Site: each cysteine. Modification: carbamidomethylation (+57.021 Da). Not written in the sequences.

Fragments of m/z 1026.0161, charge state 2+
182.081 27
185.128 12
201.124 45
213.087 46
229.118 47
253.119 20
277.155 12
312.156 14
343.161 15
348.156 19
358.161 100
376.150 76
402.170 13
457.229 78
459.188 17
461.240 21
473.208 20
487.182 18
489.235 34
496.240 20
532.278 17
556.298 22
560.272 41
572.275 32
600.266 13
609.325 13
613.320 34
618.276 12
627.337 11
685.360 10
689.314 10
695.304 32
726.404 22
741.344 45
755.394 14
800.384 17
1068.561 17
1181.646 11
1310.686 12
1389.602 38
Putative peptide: DIEVVGINDLLEPDYLAY 0.99
Modifications: none
Elemental formula: C94H143N19O32
Precursor error: +1.5 ppm
Cleavages seen: 11 of 17
Cleavage: one end was not made by the enzyme
Order taken from the database: D1-I2, N8-L10, P13-L16
Fragment annotation:
182.081 27 y1
185.128 12 int(LA)
201.124 45 a2
213.087 46 int(PD)
229.118 47 b2
253.119 20 y2
277.155 12 int(YL)
312.156 14 unknown
343.161 15 int(IND)
348.156 19 unknown
358.161 100 b3
376.150 76 int(PDY)
402.170 13 unknown
457.229 78 b4
459.188 17 unknown
461.240 21 unknown
473.208 20 unknown
487.182 18 unknown
489.235 34 int(PDYL)
496.240 20 unknown
532.278 17 unknown
556.298 22 b5
560.272 41 int(PDYLA)
572.275 32 unknown
600.266 13 unknown
609.325 13 unknown
613.320 34 b6
618.276 12 unknown
627.337 11 unknown
685.360 10 unknown
689.314 10 unknown
695.304 32 unknown
726.404 22 b7
741.344 45 y6
755.394 14 unknown
800.384 17 unknown
1068.561 17 b10
1181.646 11 b11
1310.686 12 b12
1389.602 38 unknown

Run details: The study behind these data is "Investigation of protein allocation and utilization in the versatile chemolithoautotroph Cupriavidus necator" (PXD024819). The sample comes from Cupriavidus necator H16. The protease here was trypsin. Instrument and fragmentation method: Q Exactive HF, HCD.